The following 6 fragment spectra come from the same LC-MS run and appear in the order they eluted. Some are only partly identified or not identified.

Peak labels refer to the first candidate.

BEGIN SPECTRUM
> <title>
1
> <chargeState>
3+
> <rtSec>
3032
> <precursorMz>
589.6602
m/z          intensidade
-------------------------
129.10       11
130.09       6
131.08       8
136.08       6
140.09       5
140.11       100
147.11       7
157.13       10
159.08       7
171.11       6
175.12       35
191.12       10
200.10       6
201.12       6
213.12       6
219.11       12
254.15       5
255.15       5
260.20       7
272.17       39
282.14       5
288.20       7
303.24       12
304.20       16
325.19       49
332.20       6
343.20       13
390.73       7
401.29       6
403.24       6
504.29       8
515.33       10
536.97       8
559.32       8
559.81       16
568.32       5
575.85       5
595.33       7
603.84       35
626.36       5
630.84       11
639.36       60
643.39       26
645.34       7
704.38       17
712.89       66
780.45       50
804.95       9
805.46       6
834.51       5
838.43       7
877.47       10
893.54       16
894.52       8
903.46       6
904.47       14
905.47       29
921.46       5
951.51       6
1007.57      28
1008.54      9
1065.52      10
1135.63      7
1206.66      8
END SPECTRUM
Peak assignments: {"y12++": 712.89, "y11++": 639.36, "y6+": 780.45, "b3-H2O+": 325.19, "y10++": 603.84, "y1+": 175.12, "y8+": 1007.57, "y5+": 643.39, "y12-NH3++": 704.38, "y7+": 893.54, "y9-NH3++": 559.81, "internal K(+56.03)F-CO": 304.20, "b3+": 343.20, "internal FA": 219.11, "y11-NH3++": 630.84, "y4+": 515.33, "internal FA-CO": 191.12, "y13++": 804.95, "a2+": 131.08, "y8++": 504.29, "y13+++": 536.97, "y10+": 1206.66, "y6++": 390.73, "y2+": 288.20, "y9+": 1135.63, "b2+": 159.08, "y10-NH3++": 595.33, "y3+": 401.29, "internal AQ": 200.10, "internal K(+56.03)F": 332.20, "internal K(+56.03)FA": 403.24, "y9++": 568.32, "y5-NH3+": 626.36}
Likeliest peptide: ASK(+56.03)FAAQNLHQNLIR (prob. 0.90)
Precursor mass error: +0.0 ppm; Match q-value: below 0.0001; Species: Homo sapiens; Order not shown by the fragments: A1-S2

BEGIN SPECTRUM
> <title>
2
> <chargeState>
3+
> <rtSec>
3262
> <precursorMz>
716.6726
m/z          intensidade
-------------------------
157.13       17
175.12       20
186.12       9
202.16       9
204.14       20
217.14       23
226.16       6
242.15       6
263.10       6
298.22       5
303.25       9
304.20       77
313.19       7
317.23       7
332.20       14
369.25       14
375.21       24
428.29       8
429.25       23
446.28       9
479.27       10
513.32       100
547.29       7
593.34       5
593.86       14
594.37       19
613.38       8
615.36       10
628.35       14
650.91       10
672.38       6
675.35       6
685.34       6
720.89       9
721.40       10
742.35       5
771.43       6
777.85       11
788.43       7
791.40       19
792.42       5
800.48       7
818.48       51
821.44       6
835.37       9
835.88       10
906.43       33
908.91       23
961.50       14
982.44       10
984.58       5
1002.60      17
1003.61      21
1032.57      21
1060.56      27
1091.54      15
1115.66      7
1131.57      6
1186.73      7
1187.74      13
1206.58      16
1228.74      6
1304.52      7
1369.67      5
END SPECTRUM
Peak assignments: {"y5+": 513.32, "a2+": 304.20, "y8+": 906.43, "y16++": 908.91, "y1+": 175.12, "y7+": 791.40, "a1+": 157.13, "y11+": 1206.58, "y10+": 1091.54, "b2+": 332.20, "y6+": 628.35, "y14++": 777.85, "y17++": 982.44, "b3+": 479.27, "y15++": 835.37, "internal GK": 186.12, "internal FD": 263.10, "internal VAA": 242.15, "y12+": 1369.67, "y13++": 742.35}
Likeliest peptide: K(+56.03)FFDANYDGKDYDPVAAR (prob. 0.90)
Precursor mass error: -0.0 ppm; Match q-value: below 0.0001; Species: Homo sapiens; Order not shown by the fragments: G9-K10, P14-A17

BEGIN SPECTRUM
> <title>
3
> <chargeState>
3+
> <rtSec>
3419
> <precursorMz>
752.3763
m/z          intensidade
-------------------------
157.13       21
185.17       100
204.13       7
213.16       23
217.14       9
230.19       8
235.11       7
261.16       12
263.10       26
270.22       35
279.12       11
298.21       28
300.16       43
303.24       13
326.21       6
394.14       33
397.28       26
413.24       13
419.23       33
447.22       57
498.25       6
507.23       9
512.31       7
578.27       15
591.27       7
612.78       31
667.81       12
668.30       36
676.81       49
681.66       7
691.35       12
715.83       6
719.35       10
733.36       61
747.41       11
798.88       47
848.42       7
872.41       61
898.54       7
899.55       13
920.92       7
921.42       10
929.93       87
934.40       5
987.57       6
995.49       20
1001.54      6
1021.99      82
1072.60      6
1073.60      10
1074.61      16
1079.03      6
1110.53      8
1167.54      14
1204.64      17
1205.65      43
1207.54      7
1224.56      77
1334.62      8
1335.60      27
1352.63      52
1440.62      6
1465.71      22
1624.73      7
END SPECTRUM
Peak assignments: {"a2+": 185.17, "y18++": 929.93, "y19++": 1021.99, "y13+": 1224.56, "y15++": 733.36, "y17++": 872.41, "internal K(+56.03)DF": 447.22, "y14+": 1352.63, "y14++": 676.81, "y16++": 798.88, "internal K(+56.03)D": 300.16, "y14-NH3++": 668.30, "internal IK(+56.03)-CO": 270.22, "y5+": 419.23, "internal DFM": 394.14, "y13++": 612.78, "internal IK(+56.03)": 298.21, "y14-NH3+": 1335.60, "b3+": 397.28, "internal DF": 263.10, "b2+": 213.16, "y15+": 1465.71, "y10+": 995.49, "internal K(+56.03)DFM": 578.27, "y12+": 1167.54, "internal IK(+56.03)D": 413.24, "y14-H2O++": 667.81, "y3+": 261.16, "internal FM": 279.12, "y18-NH3++": 921.42, "y20+++": 719.35, "internal DFMI": 507.23, "y14-H2O+": 1334.62, "y11+": 1110.53, "y9+": 848.42, "y18-H2O++": 920.92, "internal DF-CO": 235.11, "y13-NH3+": 1207.54, "b4+": 512.31, "y2+": 204.13, "y7+": 591.27, "y19+++": 681.66, "y10++": 498.25}
Likeliest peptide: VIK(+56.03)DFMIQGGDFTRGDGTGGK (prob. 0.90)
Precursor mass error: +0.8 ppm; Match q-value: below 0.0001; Species: Homo sapiens; Order not shown by the fragments: T13-R14, G15-D16, G17-T18, G20-K21

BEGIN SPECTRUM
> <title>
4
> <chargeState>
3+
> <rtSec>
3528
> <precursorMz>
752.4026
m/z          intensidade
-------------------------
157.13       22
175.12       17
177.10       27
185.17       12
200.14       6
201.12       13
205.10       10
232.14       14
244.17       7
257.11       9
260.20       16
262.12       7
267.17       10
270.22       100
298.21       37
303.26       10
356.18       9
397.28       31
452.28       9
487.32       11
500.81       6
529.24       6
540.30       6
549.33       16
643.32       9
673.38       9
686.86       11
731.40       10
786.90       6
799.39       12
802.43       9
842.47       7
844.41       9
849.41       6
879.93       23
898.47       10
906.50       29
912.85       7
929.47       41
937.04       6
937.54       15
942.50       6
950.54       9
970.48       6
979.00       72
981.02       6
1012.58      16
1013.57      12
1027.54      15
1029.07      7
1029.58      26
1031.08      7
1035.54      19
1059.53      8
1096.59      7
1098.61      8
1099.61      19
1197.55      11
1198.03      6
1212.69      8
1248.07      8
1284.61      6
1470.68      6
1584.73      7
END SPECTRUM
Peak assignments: {"a2+": 270.22, "y17++": 979.00, "y16++": 929.47, "b2+": 298.21, "b3+": 397.28, "y15++": 879.93, "a1+": 157.13, "y18++": 1035.54, "y2+": 260.20, "y4+": 487.32, "y14++": 844.41, "y7+": 802.43, "b8-NH3+": 950.54, "y6+": 673.38, "y9+": 1059.53, "y4++": 244.17, "b9+": 1096.59, "y13++": 786.90, "y17-NH3++": 970.48}
Likeliest peptide: K(+56.03)LVVADREEVEQEADNILK isolated at M+1 (prob. 0.75); else something else (prob. 0.25)

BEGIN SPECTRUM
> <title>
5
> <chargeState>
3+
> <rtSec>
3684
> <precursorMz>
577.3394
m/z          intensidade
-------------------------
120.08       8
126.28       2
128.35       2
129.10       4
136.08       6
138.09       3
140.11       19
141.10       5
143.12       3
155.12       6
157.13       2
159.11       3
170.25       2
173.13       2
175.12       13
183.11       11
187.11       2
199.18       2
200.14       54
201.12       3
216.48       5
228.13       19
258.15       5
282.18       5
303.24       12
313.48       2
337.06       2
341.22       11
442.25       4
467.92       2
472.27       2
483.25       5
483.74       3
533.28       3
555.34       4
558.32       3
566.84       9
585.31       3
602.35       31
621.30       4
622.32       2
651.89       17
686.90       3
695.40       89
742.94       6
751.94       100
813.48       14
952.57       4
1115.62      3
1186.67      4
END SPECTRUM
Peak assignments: {"y13++": 751.94, "y12++": 695.40, "a2+": 200.14, "y10++": 602.35, "b2+": 228.13, "y11++": 651.89, "y1+": 175.12, "internal LS-H2O": 183.11, "b3+": 341.22, "y9++": 566.84, "Y immonium": 136.08, "y13-H2O++": 742.94, "internal SVA": 258.15, "y5-NH3+": 555.34, "y4-NH3+": 442.25, "y10-NH3+": 1186.67, "y8-NH3+": 952.57, "y12-NH3++": 686.90, "internal LS": 201.12, "internal SV-CO": 159.11, "y9-NH3++": 558.32, "internal SV": 187.11, "internal LS-CO": 173.13}
Likeliest peptide: NLLSVAYK(+56.03)NVIGARR (prob. 0.40); else something else (prob. 0.60)

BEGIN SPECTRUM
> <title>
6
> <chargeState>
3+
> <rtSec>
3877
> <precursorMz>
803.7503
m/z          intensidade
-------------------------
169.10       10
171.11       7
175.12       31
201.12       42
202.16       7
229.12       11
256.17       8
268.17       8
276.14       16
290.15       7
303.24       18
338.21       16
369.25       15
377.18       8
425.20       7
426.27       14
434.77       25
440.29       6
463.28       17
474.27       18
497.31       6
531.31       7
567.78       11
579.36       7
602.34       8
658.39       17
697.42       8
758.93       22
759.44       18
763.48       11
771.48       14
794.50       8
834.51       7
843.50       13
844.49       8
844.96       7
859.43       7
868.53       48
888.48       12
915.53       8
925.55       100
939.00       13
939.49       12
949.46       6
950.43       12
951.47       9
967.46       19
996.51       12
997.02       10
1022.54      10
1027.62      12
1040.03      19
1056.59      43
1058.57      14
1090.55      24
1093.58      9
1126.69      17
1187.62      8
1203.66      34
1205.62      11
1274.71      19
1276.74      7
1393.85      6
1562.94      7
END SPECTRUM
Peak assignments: {"a2+": 201.12, "y1+": 175.12, "y20++": 1090.55, "y13++": 758.93, "y19++": 1040.03, "internal LAK(+56.03)": 369.25, "internal LAK(+56.03)G": 426.27, "y17++": 939.00, "y16++": 888.48, "y18++": 996.51, "b2+": 229.12, "y5+": 602.34, "y8+": 915.53, "y2+": 290.15, "y15++": 844.96}
Likeliest peptide: DITSDTSGDFRNALLSLAK(+56.03)GDR isolated at M+1 (prob. 0.90)
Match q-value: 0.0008; Species: Homo sapiens; Order not shown by the fragments: D1-I2, G8-D9, F10-L14, L15-L17, A18-G20

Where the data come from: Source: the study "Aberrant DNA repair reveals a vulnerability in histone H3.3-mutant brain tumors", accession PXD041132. Sample: Homo sapiens. Recorded for this sample: strain: U2OS; material: cells (histone gel bands from total extract). Enzyme: trypsin. How were the spectra acquired? On Q Exactive HF, using HCD.